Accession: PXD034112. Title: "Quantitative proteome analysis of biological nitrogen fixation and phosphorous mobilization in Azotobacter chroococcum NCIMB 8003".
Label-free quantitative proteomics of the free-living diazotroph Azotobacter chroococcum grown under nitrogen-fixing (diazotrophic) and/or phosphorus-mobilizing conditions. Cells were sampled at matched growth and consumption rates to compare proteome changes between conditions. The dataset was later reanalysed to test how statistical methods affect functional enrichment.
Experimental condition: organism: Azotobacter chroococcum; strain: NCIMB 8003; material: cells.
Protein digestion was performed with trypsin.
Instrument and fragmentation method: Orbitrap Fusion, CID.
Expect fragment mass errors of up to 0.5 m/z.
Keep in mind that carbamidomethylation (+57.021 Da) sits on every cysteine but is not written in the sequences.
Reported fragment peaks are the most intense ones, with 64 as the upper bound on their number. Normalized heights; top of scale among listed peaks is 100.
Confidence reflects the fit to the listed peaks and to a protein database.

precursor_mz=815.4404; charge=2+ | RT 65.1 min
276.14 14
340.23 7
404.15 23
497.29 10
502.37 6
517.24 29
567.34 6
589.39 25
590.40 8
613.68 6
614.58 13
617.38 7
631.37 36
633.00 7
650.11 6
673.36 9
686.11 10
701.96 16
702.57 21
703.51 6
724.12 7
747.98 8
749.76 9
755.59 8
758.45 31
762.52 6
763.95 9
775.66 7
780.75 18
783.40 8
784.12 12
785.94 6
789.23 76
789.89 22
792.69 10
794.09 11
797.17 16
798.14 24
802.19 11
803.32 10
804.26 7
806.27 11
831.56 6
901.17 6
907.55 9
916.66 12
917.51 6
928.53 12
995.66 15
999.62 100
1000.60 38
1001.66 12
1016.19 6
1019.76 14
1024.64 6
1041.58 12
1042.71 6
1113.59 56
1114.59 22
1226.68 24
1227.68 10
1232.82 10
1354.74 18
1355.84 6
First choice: M[Oxidation]QQLNPAEISEIIK
Confidence in the match: 99%
Theoretical neutral mass: 1628.8444 Da
Precursor mass error: +13.4 ppm
Peak identities: {"b_2": 276.14, "b_3": 404.15, "y_4": 502.37, "b_4": 517.24, "y_5": 589.39, "y_5 isotope": 590.40, "b_5": 631.37, "y_6": 702.57, "y_6 isotope": 703.51, "p-H2O^2+": 806.27, "y_7": 831.56, "b_8": 928.53, "y_9": 999.62, "y_9 isotope": 1000.60, "b_9-NH3": 1024.64, "b_9": 1041.58, "b_9 isotope": 1042.71, "y_10": 1113.59, "y_10 isotope": 1114.59, "y_11": 1226.68, "y_11 isotope": 1227.68, "y_12": 1354.74, "y_12 isotope": 1355.84}